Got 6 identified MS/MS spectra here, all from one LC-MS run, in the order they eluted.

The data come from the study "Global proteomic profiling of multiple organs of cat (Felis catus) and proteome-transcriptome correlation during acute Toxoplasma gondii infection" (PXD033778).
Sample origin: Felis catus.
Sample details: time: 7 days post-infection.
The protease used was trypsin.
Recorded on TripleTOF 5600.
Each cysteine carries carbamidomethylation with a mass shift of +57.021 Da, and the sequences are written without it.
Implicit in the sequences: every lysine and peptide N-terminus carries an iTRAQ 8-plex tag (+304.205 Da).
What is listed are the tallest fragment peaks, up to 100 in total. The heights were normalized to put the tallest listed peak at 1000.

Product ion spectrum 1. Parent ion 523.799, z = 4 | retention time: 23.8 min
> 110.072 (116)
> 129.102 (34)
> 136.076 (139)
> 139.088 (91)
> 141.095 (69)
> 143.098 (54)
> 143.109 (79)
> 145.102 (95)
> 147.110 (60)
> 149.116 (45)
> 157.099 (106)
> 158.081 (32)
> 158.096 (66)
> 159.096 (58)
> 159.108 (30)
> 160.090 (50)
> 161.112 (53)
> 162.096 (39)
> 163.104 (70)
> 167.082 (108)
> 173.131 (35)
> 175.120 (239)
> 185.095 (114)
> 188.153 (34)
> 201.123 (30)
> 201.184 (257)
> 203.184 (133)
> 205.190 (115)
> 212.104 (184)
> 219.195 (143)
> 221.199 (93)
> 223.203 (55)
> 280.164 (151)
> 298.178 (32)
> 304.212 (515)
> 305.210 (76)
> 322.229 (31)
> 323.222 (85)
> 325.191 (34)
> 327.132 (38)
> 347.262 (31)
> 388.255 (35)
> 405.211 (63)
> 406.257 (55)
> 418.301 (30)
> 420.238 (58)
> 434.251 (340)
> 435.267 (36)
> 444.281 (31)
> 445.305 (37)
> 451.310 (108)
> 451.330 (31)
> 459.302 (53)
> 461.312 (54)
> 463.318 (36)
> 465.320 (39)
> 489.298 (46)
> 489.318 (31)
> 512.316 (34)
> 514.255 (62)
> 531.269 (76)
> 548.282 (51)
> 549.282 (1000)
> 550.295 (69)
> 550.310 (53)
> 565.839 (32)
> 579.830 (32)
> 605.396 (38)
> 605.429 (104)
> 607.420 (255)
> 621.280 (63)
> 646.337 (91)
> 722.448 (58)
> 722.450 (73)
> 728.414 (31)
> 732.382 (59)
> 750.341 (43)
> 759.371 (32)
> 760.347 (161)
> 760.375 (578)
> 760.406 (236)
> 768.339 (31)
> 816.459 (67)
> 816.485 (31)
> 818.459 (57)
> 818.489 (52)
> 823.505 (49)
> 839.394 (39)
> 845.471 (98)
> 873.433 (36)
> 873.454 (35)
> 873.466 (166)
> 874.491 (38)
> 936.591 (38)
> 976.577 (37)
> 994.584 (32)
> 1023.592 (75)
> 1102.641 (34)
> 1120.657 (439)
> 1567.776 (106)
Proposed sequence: EDPNLVPSITDKR (prob. 99%)
Bond coverage: 12 of 12 | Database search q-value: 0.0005
Peak labels:
175.120	y1+
607.420	y2+
304.212	y2++
722.448	y3+
823.505	y4+
936.591	y5+
1023.592	y6+
512.316	y6++
1120.657	y7+
434.251	b1+
549.282	b2+
646.337	b3+
760.375	b4+
873.466	b5+
158.096	y1-NH3+
1102.641	y7-H2O+
531.269	b2-H2O+
406.257	a1+
732.382	a4+
845.471	a5+
173.131	internal SI-CO
201.123	internal SI
212.104	internal PN
280.164	internal PSI-H2O
298.178	internal PSI
327.132	internal DPN
514.255	internal PSITD
305.210	intact tag

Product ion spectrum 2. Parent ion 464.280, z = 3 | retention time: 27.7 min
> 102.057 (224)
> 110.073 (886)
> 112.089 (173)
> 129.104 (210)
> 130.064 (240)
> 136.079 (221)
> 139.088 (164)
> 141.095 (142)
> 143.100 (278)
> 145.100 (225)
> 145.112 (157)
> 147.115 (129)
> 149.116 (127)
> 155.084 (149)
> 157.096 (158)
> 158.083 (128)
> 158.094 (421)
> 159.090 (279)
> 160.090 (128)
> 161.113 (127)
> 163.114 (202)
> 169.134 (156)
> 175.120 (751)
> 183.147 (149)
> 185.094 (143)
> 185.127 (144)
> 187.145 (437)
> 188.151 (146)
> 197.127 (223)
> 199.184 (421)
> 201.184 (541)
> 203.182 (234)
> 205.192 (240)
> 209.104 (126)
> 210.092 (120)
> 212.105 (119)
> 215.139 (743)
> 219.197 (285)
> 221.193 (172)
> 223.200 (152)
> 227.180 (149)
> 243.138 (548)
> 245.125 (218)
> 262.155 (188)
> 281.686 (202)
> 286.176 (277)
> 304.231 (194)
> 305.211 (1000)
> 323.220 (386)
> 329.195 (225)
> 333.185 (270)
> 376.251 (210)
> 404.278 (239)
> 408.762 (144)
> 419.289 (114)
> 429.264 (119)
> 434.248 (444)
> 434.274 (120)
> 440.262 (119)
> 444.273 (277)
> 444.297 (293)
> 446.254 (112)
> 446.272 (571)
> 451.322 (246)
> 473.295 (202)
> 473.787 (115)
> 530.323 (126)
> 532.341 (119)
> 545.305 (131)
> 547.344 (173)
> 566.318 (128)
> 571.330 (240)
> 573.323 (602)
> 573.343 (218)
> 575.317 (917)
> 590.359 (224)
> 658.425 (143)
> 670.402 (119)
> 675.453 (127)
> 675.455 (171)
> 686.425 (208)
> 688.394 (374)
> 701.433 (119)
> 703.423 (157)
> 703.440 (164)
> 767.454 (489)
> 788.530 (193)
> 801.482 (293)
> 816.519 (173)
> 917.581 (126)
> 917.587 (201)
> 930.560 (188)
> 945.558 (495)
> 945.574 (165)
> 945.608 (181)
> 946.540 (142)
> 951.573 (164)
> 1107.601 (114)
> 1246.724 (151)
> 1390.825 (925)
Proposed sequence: RELLELASR (prob. 99%)
Bond coverage: 7 of 8 | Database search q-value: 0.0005
Peak labels:
175.120	y1+
262.155	y2+
333.185	y3+
446.272	y4+
575.317	y5+
688.394	y6+
801.482	y7+
590.359	b2+
703.440	b3+
816.519	b4+
408.762	b4++
945.574	b5+
473.295	b5++
158.094	y1-NH3+
245.125	y2-NH3+
573.323	b2-NH3+
686.425	b3-NH3+
675.453	a3+
788.530	a4+
1390.825	precursor+
112.089	R-NH3 immonium
305.211	intact tag

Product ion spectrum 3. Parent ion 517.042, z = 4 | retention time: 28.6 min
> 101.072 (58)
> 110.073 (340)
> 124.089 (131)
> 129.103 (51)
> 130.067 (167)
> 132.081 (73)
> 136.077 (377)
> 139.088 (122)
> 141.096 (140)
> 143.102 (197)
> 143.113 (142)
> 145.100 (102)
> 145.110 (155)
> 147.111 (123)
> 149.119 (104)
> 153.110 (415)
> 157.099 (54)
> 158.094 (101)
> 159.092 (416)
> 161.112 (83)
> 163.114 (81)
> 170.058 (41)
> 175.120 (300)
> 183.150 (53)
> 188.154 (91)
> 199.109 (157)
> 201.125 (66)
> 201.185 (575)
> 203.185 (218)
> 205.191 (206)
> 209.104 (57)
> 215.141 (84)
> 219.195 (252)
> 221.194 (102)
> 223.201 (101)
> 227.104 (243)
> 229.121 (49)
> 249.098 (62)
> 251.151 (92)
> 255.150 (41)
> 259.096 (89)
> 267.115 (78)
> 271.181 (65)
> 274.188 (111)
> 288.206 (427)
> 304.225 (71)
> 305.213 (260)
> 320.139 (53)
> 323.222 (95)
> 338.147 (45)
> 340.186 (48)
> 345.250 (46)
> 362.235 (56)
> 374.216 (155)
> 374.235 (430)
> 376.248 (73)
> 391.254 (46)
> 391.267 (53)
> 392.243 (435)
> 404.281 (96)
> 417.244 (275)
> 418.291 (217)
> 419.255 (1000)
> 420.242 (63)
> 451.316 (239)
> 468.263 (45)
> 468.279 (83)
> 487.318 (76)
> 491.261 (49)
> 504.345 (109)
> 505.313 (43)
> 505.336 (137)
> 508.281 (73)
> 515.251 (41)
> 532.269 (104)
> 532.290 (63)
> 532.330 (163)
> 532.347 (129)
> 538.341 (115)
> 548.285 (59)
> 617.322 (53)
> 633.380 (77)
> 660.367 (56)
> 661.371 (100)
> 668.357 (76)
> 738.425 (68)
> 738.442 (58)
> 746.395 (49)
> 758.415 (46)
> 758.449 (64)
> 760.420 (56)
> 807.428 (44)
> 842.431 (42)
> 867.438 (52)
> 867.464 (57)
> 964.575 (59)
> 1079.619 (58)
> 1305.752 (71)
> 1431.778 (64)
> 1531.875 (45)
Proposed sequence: SLQSDLLHEAESK (prob. 90%)
Bond coverage: 7 of 12 | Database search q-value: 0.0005
Peak labels:
451.316	y1+
538.341	y2+
738.425	y4+
867.464	y5+
392.243	b1+
505.336	b2+
633.380	b3+
487.318	b2-H2O+
110.073	H immonium
305.213	intact tag

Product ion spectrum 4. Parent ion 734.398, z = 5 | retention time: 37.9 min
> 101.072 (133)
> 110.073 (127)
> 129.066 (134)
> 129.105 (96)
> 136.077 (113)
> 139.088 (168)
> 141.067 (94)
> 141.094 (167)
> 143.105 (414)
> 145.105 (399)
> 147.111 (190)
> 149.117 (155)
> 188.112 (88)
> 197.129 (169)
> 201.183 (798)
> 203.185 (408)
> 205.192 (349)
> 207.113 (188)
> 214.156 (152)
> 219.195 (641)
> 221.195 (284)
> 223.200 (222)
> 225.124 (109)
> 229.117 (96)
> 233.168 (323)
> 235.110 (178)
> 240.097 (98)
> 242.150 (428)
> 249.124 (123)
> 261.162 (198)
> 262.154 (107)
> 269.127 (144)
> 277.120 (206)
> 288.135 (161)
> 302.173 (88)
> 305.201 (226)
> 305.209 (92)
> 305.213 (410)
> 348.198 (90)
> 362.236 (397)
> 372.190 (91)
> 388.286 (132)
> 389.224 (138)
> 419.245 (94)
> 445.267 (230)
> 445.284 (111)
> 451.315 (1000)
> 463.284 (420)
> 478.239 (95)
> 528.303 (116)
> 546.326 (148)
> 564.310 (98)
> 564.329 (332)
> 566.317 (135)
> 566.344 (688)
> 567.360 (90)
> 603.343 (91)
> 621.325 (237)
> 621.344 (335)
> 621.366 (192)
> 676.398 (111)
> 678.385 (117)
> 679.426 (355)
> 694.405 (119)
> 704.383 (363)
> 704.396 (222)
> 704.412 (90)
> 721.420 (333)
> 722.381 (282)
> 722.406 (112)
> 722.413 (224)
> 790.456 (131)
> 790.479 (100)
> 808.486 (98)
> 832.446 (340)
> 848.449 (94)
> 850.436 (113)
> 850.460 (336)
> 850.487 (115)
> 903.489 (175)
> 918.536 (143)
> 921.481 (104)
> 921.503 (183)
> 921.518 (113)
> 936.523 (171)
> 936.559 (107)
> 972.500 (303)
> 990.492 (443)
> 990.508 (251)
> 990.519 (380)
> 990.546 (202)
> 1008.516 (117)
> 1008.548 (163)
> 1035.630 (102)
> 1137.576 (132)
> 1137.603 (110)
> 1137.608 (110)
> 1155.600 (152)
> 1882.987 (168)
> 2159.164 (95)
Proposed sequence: GTTGTQASFLQLFEGDDQKVEQLDK (prob. 99%)
Bond coverage: 14 of 24 | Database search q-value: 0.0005
Peak labels:
451.315	y1+
566.344	y2+
679.426	y3+
936.523	y5+
2159.164	y13+
362.236	b1+
463.284	b2+
564.329	b3+
621.344	b4+
722.406	b5+
850.460	b6+
921.503	b7+
1008.516	b8+
1155.600	b9+
790.456	y4-NH3+
918.536	y5-H2O+
445.267	b2-H2O+
546.326	b3-H2O+
603.343	b4-H2O+
704.383	b5-H2O+
832.446	b6-H2O+
903.489	b7-H2O+
990.519	b8-H2O+
1137.576	b9-H2O+
694.405	a5+
676.398	internal DQK
101.072	Q immonium
305.213	intact tag

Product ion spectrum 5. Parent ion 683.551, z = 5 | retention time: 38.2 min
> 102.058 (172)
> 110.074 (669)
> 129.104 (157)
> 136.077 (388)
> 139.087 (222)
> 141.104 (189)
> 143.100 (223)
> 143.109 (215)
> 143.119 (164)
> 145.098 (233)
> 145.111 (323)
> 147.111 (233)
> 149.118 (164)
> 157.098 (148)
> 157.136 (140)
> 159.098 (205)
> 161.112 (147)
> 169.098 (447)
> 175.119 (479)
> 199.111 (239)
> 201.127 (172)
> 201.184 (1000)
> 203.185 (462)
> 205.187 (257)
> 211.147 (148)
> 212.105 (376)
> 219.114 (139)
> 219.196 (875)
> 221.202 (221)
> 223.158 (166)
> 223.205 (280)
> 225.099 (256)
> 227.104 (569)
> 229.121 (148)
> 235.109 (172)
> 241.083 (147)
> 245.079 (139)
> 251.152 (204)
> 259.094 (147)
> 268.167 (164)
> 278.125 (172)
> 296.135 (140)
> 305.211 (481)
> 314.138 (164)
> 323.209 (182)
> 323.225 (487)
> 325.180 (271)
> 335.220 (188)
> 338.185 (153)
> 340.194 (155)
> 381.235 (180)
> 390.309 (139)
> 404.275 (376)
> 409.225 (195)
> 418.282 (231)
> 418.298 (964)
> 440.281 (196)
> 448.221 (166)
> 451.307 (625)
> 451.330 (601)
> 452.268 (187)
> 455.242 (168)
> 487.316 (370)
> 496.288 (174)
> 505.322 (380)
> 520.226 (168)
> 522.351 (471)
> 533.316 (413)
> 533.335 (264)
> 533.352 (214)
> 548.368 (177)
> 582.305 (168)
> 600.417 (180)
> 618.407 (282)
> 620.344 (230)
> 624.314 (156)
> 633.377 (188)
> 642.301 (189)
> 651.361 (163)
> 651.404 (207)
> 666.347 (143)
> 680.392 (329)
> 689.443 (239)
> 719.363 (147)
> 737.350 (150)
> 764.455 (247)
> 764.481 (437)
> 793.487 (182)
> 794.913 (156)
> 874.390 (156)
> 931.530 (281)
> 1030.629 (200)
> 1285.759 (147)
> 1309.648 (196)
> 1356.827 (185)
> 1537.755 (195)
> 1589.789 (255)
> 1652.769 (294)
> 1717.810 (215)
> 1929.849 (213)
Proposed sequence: LSDVDRDGM[Oxidation]LDDEEFALASHLIEAK (prob. 90%)
Bond coverage: 11 of 24 | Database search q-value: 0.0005
Peak labels:
522.351	y2+
651.404	y3+
764.481	y4+
1285.759	y9+
1356.827	y10+
418.298	b1+
505.322	b2+
620.344	b3+
1309.648	b9+
1537.755	b11+
1652.769	b12+
633.377	y3-H2O+
487.316	b2-H2O+
1717.810	b13-CH4SO+
390.309	a1+
110.074	H immonium
305.211	intact tag

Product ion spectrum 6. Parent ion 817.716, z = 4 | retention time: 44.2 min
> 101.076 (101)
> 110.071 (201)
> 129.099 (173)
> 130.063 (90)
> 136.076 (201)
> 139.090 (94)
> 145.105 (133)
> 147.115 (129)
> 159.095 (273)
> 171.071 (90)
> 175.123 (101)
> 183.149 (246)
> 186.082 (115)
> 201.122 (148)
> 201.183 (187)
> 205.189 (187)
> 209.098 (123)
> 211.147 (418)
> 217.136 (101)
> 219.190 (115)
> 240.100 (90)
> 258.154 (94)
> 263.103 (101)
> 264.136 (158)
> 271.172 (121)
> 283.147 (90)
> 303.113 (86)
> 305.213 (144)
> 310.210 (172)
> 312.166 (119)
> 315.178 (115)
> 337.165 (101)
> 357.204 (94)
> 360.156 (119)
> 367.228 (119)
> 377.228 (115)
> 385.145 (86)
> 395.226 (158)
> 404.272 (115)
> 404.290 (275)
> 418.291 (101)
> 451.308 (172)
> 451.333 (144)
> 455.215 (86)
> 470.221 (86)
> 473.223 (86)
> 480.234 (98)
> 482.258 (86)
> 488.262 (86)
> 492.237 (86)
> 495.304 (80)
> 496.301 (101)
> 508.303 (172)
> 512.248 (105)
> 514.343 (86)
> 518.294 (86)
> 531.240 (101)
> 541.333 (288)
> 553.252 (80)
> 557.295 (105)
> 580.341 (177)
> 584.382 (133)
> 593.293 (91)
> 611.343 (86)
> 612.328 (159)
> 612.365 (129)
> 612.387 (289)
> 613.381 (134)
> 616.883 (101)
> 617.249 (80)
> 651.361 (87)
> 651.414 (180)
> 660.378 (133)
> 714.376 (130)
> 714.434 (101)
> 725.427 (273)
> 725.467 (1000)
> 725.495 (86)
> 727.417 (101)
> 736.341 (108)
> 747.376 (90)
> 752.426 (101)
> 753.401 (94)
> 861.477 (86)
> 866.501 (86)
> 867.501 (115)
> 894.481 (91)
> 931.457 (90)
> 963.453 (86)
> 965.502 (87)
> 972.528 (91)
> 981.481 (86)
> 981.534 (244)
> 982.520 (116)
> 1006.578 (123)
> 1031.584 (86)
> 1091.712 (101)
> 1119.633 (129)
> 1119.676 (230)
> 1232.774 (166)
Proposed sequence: VHALPPSLIPLVWDFGQLNNTAEK (prob. 90%)
Bond coverage: 7 of 23 | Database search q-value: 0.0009
Peak labels:
866.501	y5+
611.343	y8++
541.333	b2+
271.172	b2++
612.387	b3+
725.467	b4+
1119.676	b8+
1232.774	b9+
616.883	b9++
482.258	y6-NH3++
584.382	a3+
110.071	H immonium
305.213	intact tag